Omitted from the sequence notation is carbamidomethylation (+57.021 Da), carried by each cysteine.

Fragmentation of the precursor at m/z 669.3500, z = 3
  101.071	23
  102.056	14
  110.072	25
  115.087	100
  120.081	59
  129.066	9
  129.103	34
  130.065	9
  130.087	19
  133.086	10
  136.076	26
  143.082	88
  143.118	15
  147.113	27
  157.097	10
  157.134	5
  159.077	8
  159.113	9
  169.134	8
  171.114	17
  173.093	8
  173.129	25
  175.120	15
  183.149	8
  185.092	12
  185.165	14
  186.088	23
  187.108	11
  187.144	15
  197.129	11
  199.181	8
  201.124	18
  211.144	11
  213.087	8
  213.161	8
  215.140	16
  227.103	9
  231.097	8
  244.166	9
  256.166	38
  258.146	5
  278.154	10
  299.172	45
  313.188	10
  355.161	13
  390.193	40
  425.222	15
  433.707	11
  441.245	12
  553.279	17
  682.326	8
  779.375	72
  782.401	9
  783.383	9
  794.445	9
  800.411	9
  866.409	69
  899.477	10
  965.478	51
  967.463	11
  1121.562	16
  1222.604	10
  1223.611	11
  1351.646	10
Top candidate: [+43.0058]-VLGQLTETGVVSPEQFMK
Conf.: secure
PTMs: carbamylation on the N-terminus; Formula: C88H144N22O29S; Intensity explained: 79%; Cleavages seen: 15 of 17; From protein: Glucosamine 6-phosphate N-acetyltransferase (GNPNAT1, Q96EK6); Protein's organism: Homo sapiens; Measured neutral mass: 2005.028 Da
Interpreted peaks: Q immonium 101.071, E immonium 102.056, a1 115.087, F immonium 120.081, y1-H2O 129.103, y1-NH3 130.087, b1 143.082, int. LG-CO 143.118, y1 147.113, int. GV 157.097, int. TG 159.077, int. VS-CO 159.113, int. LG 171.114, int. SP 185.092, int. GQ 186.088, int. VS 187.108, int. LT-CO 187.144, int. LT-H2O 197.129, int. TE-H2O 213.087, int. LT 215.140, int. PE 227.103, int. TE 231.097, b2 256.166, int. TGV 258.146, y2 278.154, int. LGQ 299.172, b3 313.188, int. PEQ 355.161, y6²⁺ 390.193, y3 425.222, y7²⁺ 433.707, b4 441.245, y4 553.279, y5 682.326, y6 779.375, y7 866.409, y8 965.478, y10 1121.562, y11 1222.604, y11 isotope 1223.611, y12 1351.646

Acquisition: The sample originates from Homo sapiens. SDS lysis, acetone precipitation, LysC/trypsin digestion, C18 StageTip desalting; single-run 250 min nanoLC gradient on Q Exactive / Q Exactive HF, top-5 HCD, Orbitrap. Sample details: material: cell line; strain: IGROV1CP. Peptides were generated by digestion with trypsin. Acquired with HCD fragmentation.